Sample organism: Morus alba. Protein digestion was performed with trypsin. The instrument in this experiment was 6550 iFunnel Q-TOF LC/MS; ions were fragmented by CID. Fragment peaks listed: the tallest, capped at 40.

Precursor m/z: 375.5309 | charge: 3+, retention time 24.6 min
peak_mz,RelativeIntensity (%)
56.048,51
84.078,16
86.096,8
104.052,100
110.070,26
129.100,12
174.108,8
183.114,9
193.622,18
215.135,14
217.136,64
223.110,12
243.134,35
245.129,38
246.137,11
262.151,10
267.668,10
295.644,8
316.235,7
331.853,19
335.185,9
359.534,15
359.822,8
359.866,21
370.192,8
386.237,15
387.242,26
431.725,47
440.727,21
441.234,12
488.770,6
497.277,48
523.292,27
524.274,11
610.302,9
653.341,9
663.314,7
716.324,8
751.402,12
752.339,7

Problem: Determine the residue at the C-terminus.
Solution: K = lysine.

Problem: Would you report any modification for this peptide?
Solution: Nope.

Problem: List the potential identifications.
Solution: MLEVEHPAAK
Conf.: 0.99
Next best: none

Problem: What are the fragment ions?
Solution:
104.052  imm(M)
217.136  a2+
431.725  y8-H2O++
245.129  b2+
243.134  LE internal
523.292  y5+
110.070  imm(H)
440.727  y8++
193.622  y4++
386.237  y4+
751.402  y7+
129.100  y1-H2O+
262.151  y5++
86.096  imm(L/I)

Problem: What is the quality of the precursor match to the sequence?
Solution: Referenced to the computed m/z of 375.5305, the error is +1.1 ppm.

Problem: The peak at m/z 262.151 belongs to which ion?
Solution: m/z 262.151 is assigned as y5++, that is, the last 5 residues (HPAAK), charge 2+.